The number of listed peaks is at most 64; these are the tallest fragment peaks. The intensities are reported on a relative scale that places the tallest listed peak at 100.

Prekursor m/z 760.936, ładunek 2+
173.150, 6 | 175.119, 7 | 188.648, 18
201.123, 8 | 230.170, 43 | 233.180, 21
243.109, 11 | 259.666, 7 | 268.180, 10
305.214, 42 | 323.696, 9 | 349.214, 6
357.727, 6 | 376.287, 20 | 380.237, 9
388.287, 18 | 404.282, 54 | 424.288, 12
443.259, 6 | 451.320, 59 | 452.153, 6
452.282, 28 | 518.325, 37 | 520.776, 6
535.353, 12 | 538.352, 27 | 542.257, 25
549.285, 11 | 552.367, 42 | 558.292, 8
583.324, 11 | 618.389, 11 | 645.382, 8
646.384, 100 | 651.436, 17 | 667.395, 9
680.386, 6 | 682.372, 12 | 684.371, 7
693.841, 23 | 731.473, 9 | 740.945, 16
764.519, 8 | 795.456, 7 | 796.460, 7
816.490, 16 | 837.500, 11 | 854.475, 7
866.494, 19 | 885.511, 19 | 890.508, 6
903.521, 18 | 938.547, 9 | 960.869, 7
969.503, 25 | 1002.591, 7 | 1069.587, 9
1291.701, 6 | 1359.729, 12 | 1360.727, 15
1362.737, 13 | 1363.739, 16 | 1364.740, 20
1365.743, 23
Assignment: [+304.2071]-FMTGLDTK[+304.2071] (prob. 99%)
Modifications: a TMTpro tag on the N-terminus and a TMTpro tag on K8; Theoretical neutral mass: 1519.8565 Da; Share of listed intensity explained: 25%; Bond coverage: 6 of 7; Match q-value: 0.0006; Protein: P-type phospholipid transporter (Abca1, A0A8I5ZLK5); Position in protein: 1582-1589; Neutral mass: 1519.857 Da; Stretches of unproven order: G4-L5
Marked peaks: whole tag 305.214 | a(1) 424.288 | y(1) 451.320 | b(1) 452.282 | y(2) 552.367 | b(2) 583.324 | y(3) 667.395 | b(3) 684.371 | y(5) 837.500 | b(5) 854.475 | y(6) 938.547 | b(6) 969.503 | y(7) 1069.587

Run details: Organism(s): Rattus norvegicus. Experimental condition: material: whole brain. Proteins were proteolysed with trypsin. The peptide ions were fragmented by HCD; the mass spectrometer was Orbitrap Fusion.